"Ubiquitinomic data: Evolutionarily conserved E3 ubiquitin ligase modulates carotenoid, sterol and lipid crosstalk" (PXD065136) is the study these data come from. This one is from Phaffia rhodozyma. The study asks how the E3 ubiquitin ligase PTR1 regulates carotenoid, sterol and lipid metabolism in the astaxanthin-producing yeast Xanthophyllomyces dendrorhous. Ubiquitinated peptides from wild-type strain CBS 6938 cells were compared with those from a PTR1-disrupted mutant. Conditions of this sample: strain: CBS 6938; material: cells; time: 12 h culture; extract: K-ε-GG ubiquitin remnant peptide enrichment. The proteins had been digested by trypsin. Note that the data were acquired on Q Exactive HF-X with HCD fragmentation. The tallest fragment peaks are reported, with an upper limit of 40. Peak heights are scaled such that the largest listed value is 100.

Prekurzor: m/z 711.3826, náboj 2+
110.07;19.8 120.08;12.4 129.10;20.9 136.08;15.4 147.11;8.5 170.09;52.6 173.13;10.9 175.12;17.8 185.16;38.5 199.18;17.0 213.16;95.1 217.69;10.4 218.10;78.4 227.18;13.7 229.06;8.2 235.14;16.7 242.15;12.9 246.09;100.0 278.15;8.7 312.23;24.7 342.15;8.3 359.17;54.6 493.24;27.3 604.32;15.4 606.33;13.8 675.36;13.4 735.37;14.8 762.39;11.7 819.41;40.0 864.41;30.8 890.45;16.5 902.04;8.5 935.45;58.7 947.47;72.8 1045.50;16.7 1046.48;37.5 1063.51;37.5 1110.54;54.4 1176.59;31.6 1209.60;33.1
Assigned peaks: 175.12 y1 | 604.32 y6 | 675.36 y7 | 762.39 y8 | 819.41 y9 | 890.45 y10 | 947.47 y11 | 1110.54 y12 | 1209.60 y13 | 213.16 b2 | 312.23 b3 | 185.16 a2 | 242.15 internal GIA | 136.08 imm Y
Interpretation: IVVYGAGSAGMGIAR [high]
Calculated monoisotopic mass: 1420.7497 Da
Error: +0.7 ppm
Source protein: Malic enzyme (A0A0F7SWB5)
Protein's organism: Phaffia rhodozyma
Precursor neutral mass: 1420.751 Da
Order not fixed by the main ion series: I1-V2, G10-A14
Apparently also in the isolation window: NMIQAEELSQMK/2 at m/z 711.34, with 147.11 y1 | 246.09 b2 | 278.15 y2 | 359.17 b3 | 493.24 y4 | 606.33 y5 | 735.37 y6 | 864.41 y7 | 935.45 y8 | 1063.51 y9 | 1176.59 y10